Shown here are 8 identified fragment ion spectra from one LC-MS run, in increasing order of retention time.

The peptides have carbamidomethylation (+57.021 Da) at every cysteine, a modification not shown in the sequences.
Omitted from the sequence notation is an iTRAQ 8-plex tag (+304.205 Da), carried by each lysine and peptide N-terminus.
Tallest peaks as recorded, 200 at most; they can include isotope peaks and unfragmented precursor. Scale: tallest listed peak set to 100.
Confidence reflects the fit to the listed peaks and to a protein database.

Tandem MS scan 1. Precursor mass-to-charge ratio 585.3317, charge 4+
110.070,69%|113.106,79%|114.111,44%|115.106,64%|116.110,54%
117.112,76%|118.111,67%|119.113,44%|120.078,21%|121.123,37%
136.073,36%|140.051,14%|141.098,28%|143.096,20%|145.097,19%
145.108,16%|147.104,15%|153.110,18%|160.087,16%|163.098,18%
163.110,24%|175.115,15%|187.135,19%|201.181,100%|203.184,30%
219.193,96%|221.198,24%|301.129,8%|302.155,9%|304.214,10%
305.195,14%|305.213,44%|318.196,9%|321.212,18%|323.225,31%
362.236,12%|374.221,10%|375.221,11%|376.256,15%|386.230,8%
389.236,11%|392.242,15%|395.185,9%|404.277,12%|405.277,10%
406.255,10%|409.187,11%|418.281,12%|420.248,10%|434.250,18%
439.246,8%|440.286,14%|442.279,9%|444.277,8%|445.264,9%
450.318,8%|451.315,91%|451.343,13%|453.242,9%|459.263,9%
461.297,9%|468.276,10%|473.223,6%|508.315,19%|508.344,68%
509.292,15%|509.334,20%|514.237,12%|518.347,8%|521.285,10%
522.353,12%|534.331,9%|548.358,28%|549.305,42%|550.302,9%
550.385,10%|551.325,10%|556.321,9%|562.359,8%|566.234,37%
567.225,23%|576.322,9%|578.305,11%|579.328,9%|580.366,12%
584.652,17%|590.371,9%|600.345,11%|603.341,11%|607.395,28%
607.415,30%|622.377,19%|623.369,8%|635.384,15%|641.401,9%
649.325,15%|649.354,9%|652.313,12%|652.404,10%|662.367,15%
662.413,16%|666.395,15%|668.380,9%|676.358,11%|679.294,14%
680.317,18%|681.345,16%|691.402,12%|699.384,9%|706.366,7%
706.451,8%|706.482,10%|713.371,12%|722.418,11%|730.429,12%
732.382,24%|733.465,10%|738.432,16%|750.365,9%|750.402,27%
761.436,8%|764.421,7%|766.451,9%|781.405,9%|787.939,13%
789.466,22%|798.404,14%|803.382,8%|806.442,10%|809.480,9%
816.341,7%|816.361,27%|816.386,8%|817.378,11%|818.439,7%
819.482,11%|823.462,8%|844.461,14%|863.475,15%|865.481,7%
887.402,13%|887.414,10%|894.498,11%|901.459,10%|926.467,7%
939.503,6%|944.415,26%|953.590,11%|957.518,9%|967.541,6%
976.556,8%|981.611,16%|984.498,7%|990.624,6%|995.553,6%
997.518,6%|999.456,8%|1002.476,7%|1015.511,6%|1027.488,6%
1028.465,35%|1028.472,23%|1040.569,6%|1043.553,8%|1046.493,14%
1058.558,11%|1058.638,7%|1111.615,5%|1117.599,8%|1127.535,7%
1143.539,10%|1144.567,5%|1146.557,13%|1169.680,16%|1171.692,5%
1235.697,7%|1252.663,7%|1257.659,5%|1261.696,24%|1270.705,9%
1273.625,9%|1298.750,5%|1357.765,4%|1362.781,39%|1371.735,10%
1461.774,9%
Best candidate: SEGATILTGGSRPENLK
Reliability: 90%
Neutral mass: 2337.298 Da
Matched peaks: tag reporter = 113.106, tag reporter = 114.111, tag reporter = 115.106, tag reporter = 116.110, tag reporter = 117.112, tag reporter = 118.111, tag reporter = 119.113, tag reporter = 121.123, whole tag = 305.213, b1 = 392.242, y1 = 451.315, b2 = 521.285, a3 = 550.302, b3 = 578.305, b4 = 649.354, b5-H2O = 732.382, y11^2 = 738.432, b5 = 750.402, y4-H2O = 789.466, b6 = 863.475, b7 = 976.556, y9 = 1261.696, y10 = 1362.781

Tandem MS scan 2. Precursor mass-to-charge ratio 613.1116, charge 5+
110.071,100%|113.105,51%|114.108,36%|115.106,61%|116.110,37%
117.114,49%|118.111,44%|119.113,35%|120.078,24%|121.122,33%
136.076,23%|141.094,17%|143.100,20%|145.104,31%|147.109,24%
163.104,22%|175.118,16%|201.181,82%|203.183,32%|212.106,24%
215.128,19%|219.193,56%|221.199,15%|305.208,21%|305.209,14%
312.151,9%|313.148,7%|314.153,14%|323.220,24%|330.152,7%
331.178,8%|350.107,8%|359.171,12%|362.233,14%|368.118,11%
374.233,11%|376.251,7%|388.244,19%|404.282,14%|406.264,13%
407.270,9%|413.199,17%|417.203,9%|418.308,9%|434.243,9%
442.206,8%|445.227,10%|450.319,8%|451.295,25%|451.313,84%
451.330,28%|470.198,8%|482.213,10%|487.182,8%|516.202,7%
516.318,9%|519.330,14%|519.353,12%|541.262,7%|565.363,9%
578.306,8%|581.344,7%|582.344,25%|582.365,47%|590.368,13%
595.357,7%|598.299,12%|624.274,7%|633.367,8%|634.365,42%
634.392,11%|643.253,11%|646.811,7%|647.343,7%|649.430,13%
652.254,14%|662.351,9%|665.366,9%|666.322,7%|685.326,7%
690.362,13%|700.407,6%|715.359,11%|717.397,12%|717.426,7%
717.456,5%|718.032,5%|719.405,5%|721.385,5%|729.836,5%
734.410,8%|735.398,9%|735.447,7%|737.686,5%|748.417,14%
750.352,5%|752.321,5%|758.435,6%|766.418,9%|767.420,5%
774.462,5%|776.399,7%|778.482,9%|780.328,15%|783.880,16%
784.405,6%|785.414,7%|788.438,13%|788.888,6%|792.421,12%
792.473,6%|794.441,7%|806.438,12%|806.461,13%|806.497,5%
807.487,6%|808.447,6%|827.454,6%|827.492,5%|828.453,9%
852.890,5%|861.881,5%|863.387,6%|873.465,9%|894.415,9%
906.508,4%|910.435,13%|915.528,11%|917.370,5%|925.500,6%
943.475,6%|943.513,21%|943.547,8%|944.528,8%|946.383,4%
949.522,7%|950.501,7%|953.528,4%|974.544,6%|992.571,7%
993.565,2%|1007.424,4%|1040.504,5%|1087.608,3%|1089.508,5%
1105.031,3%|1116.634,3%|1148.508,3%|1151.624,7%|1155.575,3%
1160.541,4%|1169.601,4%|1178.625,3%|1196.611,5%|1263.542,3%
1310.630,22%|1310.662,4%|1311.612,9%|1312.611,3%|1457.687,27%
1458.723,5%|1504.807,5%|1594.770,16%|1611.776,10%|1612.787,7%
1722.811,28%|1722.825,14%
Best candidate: TLDTAHHDDFHQPNFAGASIMK
Reliability: 99%
Neutral mass: 3060.522 Da
Matched peaks: H immonium = 110.071, tag reporter = 113.105, tag reporter = 114.108, tag reporter = 115.106, tag reporter = 116.110, tag reporter = 117.114, tag reporter = 118.111, tag reporter = 119.113, tag reporter = 121.122, internal PNF = 359.171, internal HDD = 368.118, b1 = 406.264, y1 = 451.313, b2 = 519.353, y2 = 582.365, b8^2 = 598.299, b3 = 634.365, b9-H2O^2 = 646.811, b4-H2O = 717.397, y11^2 = 734.410, b5-H2O = 788.438, b11-H2O^2 = 788.888, b5 = 806.461, b12-H2O^2 = 852.890, b13^2 = 910.435, b6-H2O = 925.500, b6 = 943.513, b17^2 = 1105.031, y18-NH3^2 = 1155.575, b9 = 1310.630, b10 = 1457.687, b11 = 1594.770, b12 = 1722.811

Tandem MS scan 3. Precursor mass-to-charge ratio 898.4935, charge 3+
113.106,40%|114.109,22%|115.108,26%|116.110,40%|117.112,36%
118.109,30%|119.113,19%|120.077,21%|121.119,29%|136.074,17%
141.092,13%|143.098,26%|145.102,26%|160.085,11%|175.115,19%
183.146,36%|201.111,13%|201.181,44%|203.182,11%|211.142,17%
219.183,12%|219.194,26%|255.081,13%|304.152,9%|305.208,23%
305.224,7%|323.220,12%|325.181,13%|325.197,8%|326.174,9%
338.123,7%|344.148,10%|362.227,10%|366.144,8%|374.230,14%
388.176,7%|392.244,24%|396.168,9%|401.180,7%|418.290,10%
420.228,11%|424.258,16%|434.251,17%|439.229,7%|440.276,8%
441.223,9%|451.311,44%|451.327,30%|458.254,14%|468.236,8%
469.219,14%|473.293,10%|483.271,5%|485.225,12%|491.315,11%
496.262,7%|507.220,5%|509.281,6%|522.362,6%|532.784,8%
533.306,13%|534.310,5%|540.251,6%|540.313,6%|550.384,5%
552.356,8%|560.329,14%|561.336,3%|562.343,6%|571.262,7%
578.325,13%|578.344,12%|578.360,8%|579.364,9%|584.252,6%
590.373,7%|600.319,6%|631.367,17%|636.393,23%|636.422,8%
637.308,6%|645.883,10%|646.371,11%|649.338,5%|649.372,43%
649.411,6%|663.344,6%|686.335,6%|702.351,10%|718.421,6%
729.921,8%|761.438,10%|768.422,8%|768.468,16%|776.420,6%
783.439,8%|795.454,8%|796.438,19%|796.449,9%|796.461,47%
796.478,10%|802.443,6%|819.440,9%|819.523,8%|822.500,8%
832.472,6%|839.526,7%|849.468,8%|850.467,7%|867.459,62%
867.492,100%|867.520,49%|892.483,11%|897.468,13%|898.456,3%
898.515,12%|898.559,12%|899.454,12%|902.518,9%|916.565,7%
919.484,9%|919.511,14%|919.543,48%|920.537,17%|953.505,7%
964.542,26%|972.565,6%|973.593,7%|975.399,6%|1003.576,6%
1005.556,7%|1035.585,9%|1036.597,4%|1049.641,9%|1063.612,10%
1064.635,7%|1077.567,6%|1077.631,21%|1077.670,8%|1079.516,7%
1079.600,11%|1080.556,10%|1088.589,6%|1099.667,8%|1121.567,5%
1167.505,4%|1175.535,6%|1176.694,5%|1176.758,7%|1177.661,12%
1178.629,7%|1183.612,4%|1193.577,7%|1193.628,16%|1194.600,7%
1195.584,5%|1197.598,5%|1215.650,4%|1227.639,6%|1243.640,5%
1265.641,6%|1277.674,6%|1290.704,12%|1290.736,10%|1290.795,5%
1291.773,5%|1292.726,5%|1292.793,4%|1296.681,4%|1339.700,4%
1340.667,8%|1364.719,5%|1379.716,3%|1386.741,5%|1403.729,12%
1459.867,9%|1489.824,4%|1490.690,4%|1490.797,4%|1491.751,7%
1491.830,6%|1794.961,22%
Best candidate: SVSAFAPIVNPINCPWGQK
Reliability: 99%
Neutral mass: 2692.459 Da
Matched peaks: tag reporter = 113.106, tag reporter = 114.109, tag reporter = 115.108, tag reporter = 116.110, tag reporter = 117.112, tag reporter = 118.109, tag reporter = 119.113, tag reporter = 121.119, b1 = 392.244, internal PIVN = 424.258, internal NPIN = 439.229, y1 = 451.311, internal PWGQ = 469.219, b2 = 491.315, b3-H2O = 560.329, b3-H2O iso1 = 561.336, y2-NH3 = 562.343, b3 = 578.344, b4-H2O = 631.367, y3 = 636.393, b4 = 649.372, b5 = 796.449, b6-H2O = 849.468, b6-H2O iso1 = 850.467, b6 = 867.492, parent-H2O^3 = 892.483, y5-NH3 = 902.518, y5 = 919.543, b7 = 964.542, b8 = 1077.631, b9 = 1176.694, y7 = 1193.628, b10 = 1290.736, y9 = 1403.729

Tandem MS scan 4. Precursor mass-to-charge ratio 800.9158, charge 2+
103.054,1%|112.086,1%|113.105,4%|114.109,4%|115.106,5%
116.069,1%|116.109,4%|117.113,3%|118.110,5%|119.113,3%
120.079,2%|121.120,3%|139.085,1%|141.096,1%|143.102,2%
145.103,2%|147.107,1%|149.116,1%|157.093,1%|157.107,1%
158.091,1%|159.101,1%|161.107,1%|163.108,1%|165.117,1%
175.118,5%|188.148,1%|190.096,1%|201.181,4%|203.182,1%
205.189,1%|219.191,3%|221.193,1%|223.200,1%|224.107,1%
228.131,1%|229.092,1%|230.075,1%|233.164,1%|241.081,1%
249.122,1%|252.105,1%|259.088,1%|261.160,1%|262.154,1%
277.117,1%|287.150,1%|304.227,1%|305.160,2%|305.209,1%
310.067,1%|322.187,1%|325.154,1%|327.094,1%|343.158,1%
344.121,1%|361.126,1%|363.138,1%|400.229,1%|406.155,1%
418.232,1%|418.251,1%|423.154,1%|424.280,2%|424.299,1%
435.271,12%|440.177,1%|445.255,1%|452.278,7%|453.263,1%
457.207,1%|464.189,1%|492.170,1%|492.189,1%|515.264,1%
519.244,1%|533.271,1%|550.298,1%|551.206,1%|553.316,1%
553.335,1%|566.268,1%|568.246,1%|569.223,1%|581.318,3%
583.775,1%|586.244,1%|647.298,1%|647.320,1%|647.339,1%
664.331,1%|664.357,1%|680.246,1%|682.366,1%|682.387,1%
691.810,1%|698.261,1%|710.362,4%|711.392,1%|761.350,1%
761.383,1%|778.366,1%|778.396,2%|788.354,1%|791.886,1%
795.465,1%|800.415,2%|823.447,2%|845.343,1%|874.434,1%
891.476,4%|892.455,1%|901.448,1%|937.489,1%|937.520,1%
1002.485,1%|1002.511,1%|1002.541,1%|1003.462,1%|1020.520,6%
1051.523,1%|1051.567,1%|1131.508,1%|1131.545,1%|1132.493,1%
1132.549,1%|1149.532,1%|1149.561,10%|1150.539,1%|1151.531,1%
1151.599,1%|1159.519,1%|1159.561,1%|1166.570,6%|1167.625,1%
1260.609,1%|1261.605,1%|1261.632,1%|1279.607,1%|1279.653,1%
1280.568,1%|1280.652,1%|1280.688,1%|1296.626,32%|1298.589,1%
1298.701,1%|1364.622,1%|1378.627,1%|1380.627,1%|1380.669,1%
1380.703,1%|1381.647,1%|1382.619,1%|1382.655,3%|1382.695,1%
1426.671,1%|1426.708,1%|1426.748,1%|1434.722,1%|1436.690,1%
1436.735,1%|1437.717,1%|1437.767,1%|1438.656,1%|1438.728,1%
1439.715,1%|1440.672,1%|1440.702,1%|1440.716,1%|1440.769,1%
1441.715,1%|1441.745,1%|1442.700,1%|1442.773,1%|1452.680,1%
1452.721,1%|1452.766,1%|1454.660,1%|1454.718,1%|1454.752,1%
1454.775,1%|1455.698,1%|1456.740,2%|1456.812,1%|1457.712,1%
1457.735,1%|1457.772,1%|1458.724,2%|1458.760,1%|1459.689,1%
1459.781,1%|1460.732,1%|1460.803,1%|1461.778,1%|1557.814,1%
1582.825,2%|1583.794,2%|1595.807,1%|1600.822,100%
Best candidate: FEELNNDLFR
Reliability: 99%
Neutral mass: 1599.817 Da
Matched peaks: R-NH3 immonium = 112.086, tag reporter = 113.105, tag reporter = 114.109, tag reporter = 115.106, tag reporter = 116.109, tag reporter = 117.113, tag reporter = 118.110, tag reporter = 119.113, tag reporter = 121.120, y1-H2O = 157.107, y1-NH3 = 158.091, y1 = 175.118, y2-NH3 = 305.160, y2 = 322.187, internal NND = 344.121, y3-NH3 = 418.251, a1 = 424.280, y3 = 435.271, b1 = 452.278, internal LNND = 457.207, y4-NH3 = 533.271, y4 = 550.298, a2 = 553.335, y9-H2O^2 = 566.268, b2 = 581.318, y5-NH3 = 647.320, y5 = 664.331, a3 = 682.366, b3 = 710.362, y6-NH3 = 761.350, y6 = 778.396, b4 = 823.447, y7-NH3 = 874.434, y7 = 891.476, b5 = 937.489, y8-H2O = 1002.511, y8 = 1020.520, b6 = 1051.523, y9-H2O = 1131.545, y9-H2O iso1 = 1132.549, b7-NH3 = 1149.532, y9 = 1149.561, b7 = 1166.570, b8-H2O = 1261.632, b8 = 1279.653, b8 iso1 = 1280.652, b9 = 1426.708, parent = 1600.822

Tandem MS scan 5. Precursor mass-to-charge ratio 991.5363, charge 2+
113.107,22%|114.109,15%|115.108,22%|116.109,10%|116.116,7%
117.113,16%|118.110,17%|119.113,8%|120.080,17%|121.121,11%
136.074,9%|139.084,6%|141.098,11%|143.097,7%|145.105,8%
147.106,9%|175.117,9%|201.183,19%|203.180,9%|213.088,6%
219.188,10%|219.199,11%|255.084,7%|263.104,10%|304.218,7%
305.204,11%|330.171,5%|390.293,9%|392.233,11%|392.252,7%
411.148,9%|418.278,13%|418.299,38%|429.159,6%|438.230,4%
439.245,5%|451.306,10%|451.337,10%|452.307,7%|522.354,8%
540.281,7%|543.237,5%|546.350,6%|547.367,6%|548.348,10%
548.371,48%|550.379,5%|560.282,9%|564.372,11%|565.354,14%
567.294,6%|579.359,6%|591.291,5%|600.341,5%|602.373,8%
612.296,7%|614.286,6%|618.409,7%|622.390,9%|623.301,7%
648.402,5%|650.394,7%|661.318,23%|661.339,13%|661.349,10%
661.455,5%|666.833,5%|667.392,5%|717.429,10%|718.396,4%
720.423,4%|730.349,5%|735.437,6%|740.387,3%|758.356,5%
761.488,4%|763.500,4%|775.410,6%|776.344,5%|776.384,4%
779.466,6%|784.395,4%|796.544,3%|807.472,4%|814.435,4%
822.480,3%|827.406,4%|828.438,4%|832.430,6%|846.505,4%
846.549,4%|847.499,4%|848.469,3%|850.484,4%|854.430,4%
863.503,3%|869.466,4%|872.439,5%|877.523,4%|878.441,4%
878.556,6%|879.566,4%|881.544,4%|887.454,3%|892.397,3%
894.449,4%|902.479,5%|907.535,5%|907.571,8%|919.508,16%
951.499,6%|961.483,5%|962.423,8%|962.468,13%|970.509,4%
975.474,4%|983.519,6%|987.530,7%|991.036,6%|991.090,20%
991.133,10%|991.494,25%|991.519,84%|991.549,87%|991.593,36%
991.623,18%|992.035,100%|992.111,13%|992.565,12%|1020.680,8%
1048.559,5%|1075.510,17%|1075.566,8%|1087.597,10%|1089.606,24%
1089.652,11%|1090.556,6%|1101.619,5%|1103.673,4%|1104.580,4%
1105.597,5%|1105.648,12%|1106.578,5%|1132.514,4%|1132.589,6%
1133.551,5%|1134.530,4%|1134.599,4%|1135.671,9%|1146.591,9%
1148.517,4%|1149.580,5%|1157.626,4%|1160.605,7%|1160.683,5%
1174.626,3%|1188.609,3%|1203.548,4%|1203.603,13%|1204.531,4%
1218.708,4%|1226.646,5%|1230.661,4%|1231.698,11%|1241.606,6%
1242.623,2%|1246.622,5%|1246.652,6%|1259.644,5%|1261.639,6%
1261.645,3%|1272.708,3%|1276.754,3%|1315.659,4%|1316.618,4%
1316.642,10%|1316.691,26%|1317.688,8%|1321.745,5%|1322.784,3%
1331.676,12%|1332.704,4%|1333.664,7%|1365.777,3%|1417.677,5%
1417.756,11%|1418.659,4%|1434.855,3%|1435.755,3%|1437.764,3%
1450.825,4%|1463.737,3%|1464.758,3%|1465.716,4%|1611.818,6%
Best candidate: LFTLQIWDTAGQER
Reliability: 90%
Neutral mass: 1981.058 Da
Matched peaks: tag reporter = 113.107, tag reporter = 114.109, tag reporter = 115.108, tag reporter = 116.109, tag reporter = 116.116, tag reporter = 117.113, tag reporter = 118.110, tag reporter = 119.113, tag reporter = 121.121, y1 = 175.117, a1 = 390.293, b1 = 418.299, y5 = 560.282, b2 = 565.354, b3-H2O = 648.402, y6 = 661.318, b4-H2O = 761.488, y7 = 776.344, b5 = 907.571, y8 = 962.423, y9 = 1075.510, y10 = 1203.548, y11 = 1316.642, b8 = 1321.745, y12 = 1417.677

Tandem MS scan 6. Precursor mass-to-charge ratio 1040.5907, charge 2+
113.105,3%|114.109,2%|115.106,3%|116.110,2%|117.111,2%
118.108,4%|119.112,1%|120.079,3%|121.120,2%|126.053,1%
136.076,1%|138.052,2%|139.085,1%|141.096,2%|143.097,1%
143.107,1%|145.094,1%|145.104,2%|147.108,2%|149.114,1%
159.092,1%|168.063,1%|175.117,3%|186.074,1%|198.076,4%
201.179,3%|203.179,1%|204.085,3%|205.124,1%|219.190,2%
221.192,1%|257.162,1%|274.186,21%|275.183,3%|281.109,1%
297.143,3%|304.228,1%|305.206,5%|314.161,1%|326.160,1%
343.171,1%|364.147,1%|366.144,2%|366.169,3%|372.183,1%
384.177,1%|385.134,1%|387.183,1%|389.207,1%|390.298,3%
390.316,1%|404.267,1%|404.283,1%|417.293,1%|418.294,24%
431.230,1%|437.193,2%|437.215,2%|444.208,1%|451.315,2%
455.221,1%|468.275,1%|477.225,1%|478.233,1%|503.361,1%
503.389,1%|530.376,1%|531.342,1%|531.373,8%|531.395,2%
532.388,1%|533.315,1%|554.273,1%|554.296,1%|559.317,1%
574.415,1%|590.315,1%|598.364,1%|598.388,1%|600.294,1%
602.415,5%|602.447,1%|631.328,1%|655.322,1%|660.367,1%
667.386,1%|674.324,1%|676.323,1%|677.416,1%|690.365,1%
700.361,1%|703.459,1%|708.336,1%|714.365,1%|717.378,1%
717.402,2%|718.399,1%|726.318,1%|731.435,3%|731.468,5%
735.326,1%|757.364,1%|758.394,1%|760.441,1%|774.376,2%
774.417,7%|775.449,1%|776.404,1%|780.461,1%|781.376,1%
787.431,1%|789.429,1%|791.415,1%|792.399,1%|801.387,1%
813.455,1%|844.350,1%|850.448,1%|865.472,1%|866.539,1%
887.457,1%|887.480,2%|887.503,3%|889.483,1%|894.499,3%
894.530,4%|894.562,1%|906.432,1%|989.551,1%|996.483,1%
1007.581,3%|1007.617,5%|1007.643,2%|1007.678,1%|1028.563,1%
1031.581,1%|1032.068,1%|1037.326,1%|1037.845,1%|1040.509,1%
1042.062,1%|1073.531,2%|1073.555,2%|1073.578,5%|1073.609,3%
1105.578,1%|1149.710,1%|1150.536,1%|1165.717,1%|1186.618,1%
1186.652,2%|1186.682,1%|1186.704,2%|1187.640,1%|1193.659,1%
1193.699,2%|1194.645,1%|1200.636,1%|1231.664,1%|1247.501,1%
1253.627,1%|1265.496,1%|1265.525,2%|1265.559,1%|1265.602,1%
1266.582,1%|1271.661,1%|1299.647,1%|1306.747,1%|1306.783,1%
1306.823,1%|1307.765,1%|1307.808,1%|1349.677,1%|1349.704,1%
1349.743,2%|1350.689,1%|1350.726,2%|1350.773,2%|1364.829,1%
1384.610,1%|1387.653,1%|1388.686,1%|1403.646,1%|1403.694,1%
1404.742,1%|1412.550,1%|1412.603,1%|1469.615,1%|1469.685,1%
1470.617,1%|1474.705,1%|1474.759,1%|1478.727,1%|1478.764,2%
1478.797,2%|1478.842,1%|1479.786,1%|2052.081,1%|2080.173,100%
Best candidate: IIAEYIWIGGTGIDVR
Reliability: 99%
Neutral mass: 2079.167 Da
Matched peaks: tag reporter = 113.105, tag reporter = 114.109, tag reporter = 115.106, tag reporter = 116.110, tag reporter = 117.111, tag reporter = 118.108, tag reporter = 119.112, tag reporter = 121.120, Y immonium = 136.076, W immonium = 159.092, y1 = 175.117, y2-NH3 = 257.162, y2 = 274.186, y3-NH3 = 372.183, a1 = 390.298, b1 = 418.294, a2 = 503.389, b2 = 531.373, y5 = 559.317, a3 = 574.415, b3 = 602.415, y6 = 660.367, y7-NH3 = 700.361, y7 = 717.402, y7 iso1 = 718.399, b4 = 731.468, y8 = 774.417, y9 = 887.503, b5 = 894.530, b6 = 1007.617, parent-H2O^2 = 1031.581, parent-NH3^2 = 1032.068, y10 = 1073.578, y11 = 1186.652, b7 = 1193.699, b8 = 1306.783, y12 = 1349.704, y13 = 1478.764, parent = 2080.173

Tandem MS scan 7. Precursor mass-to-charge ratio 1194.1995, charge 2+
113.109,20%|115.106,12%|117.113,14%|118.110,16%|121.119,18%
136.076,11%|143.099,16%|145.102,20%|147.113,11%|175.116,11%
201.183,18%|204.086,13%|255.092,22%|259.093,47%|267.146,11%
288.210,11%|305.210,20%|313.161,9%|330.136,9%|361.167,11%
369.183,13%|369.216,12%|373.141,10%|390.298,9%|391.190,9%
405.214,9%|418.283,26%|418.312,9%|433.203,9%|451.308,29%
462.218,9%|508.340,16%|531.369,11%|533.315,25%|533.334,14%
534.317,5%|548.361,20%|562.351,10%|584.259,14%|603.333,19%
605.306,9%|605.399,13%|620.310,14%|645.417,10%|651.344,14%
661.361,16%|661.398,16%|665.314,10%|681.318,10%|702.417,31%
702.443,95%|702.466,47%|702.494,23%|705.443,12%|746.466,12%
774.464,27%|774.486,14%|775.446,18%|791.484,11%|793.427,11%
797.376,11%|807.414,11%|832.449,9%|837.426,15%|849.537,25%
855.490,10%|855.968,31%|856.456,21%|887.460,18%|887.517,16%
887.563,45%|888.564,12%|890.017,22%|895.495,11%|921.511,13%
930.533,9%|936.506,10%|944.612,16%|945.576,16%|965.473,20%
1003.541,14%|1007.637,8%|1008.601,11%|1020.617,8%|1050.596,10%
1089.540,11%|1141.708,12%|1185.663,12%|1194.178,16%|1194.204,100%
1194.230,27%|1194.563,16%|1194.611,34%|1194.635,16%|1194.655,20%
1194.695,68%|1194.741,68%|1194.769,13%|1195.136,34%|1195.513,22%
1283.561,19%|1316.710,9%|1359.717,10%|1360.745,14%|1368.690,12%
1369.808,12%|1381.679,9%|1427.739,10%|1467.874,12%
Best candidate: IDQIIGPVLDVAFPPGK
Reliability: 90%
Neutral mass: 2386.384 Da
Matched peaks: tag reporter = 113.109, tag reporter = 115.106, tag reporter = 117.113, tag reporter = 118.110, tag reporter = 121.119, whole tag = 305.210, a1 = 390.298, y2 = 508.340, b2 = 533.315, b2 iso1 = 534.317, y3 = 605.399, y4 = 702.443, b4 = 774.464, b5 = 887.563, b5 iso1 = 888.564, parent^2 = 1194.204, b11 = 1467.874

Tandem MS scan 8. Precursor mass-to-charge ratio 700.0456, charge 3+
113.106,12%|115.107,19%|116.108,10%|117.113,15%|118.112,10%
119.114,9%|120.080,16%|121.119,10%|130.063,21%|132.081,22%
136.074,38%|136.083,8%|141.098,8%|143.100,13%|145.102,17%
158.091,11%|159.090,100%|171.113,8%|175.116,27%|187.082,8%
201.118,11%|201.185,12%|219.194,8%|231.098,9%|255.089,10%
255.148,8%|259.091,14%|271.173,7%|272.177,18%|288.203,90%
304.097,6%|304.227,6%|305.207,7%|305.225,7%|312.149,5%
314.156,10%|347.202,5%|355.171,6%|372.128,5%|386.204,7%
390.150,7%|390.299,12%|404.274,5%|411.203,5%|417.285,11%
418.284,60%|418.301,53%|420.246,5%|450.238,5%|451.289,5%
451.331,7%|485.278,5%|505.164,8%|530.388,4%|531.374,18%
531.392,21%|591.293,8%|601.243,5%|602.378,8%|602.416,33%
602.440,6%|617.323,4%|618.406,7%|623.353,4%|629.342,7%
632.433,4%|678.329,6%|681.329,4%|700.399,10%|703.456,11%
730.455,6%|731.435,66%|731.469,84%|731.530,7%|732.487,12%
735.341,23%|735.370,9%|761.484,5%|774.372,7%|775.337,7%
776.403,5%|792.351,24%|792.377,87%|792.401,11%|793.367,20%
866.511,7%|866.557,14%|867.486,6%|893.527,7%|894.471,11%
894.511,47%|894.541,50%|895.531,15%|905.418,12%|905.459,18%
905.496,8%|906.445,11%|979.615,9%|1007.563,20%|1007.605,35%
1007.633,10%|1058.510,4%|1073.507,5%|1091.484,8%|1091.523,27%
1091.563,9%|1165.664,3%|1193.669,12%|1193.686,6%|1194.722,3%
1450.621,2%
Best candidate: IIAEYIWIGGSGMDIR
Reliability: 99%
Neutral mass: 2097.115 Da
Matched peaks: tag reporter = 113.106, tag reporter = 115.107, tag reporter = 116.108, tag reporter = 117.113, tag reporter = 118.112, tag reporter = 119.114, tag reporter = 121.119, Y immonium = 136.074, y1-NH3 = 158.091, W immonium = 159.090, internal IG = 171.113, y1 = 175.116, y2-NH3 = 271.173, y2 = 288.203, internal GMD = 304.097, y3-NH3 = 386.204, a1 = 390.299, b1 = 418.301, b2 = 531.374, y5 = 591.293, b3 = 602.416, y6 = 678.329, b4 = 731.469, y7 = 735.341, y8-NH3 = 775.337, y8 = 792.377, b5 = 894.511, y9 = 905.459, a6 = 979.615, b6 = 1007.605, y10-H2O = 1073.507, y10 = 1091.523, b7 = 1193.686

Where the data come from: Sampled organism(s): Arachis hypogaea. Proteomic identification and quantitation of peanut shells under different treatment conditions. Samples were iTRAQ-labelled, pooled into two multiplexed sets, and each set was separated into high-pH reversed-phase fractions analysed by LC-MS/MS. The sample: run type: fraction series; material: shell; extract: high-pH reversed-phase peptide fraction; itraq channels: mixed treatment conditions. Proteolysis was carried out with trypsin. The experiment used TripleTOF 5600 as its mass spectrometer.